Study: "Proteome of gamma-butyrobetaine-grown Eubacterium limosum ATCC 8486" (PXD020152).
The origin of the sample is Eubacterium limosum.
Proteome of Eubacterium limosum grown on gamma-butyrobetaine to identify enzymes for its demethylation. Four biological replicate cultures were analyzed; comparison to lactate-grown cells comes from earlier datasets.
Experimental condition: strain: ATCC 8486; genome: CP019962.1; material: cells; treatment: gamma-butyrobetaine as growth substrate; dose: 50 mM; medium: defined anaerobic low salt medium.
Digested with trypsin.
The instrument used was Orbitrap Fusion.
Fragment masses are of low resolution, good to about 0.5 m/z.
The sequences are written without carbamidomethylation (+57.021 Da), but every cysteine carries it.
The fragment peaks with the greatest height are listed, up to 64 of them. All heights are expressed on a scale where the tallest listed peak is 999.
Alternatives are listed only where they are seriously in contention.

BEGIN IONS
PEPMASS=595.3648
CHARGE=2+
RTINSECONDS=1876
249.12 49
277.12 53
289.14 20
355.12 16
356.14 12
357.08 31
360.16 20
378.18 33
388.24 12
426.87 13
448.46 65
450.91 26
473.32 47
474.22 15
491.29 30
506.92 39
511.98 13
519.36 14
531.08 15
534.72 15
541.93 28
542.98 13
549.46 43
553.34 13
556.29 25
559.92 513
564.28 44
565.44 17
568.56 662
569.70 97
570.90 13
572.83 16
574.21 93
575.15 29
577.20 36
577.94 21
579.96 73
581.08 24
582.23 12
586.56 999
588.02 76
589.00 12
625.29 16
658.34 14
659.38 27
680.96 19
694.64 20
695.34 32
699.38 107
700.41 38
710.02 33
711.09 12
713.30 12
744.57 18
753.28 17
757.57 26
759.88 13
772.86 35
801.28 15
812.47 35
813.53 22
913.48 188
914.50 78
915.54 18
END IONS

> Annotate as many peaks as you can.
699.38 is y6, 812.47 is y7, 913.48 is y8, 277.12 is b2, 378.18 is b3, 491.29 is b4, 360.16 is b3-18, 473.32 is b4-18, 574.21 is b5-18, 249.12 is a2, 564.28 is a5, 586.56 is precursor-18(2+), 474.22 is b4-18 M+1, 575.15 is b5-18 M+1, 700.41 is y6 M+1, 813.53 is y7 M+1, 914.50 is y8 M+1

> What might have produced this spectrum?
IYTLTPLIQK (confidence 0.99)

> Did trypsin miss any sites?
None.

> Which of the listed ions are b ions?
b2, b3 and b4.